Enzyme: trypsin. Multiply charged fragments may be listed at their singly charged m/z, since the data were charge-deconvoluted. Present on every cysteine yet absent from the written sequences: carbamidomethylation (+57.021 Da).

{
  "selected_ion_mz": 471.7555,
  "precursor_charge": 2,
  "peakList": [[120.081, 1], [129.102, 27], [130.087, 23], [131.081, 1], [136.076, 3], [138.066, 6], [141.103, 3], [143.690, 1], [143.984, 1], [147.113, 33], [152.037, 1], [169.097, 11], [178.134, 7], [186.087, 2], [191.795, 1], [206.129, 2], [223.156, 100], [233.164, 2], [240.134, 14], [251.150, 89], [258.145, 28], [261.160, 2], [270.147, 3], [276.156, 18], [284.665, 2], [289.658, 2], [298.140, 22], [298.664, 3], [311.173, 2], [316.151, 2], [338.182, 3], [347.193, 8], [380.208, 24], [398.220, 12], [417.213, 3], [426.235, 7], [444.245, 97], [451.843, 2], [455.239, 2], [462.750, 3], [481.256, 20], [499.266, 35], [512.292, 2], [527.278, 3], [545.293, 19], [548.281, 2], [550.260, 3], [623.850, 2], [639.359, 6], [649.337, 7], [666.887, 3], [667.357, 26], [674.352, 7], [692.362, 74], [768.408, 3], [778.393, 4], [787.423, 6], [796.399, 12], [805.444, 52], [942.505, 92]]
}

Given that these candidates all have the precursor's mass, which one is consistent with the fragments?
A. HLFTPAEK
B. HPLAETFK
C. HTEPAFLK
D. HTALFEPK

Option A.

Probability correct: 0.99
Assignments: 147.113 is y1; 276.156 is y2; 347.193 is y3; 444.245 is y4; 545.293 is y5; 692.362 is y6; 805.444 is y7; 251.150 is b2; 398.220 is b3; 499.266 is b4; 298.664 is b5^2; 667.357 is b6; 796.399 is b7; 129.102 is y1-18; 130.087 is y1-17; 258.145 is y2-18; 426.235 is y4-18; 527.278 is y5-18; 674.352 is y6-18; 380.208 is b3-18; 481.256 is b4-18; 289.658 is b5-18^2; 778.393 is b7-18; 223.156 is a2; 639.359 is a6; 768.408 is a7; 462.750 is precursor-18^2; 942.505 is precursor; 141.103 is int. PA-28; 169.097 is int. PA; 233.164 is int. LF-28; 261.160 is int. LF; 270.147 is int. TPA; 298.140 is int. PAE; 417.213 is int. FTPA; 120.081 is immonium F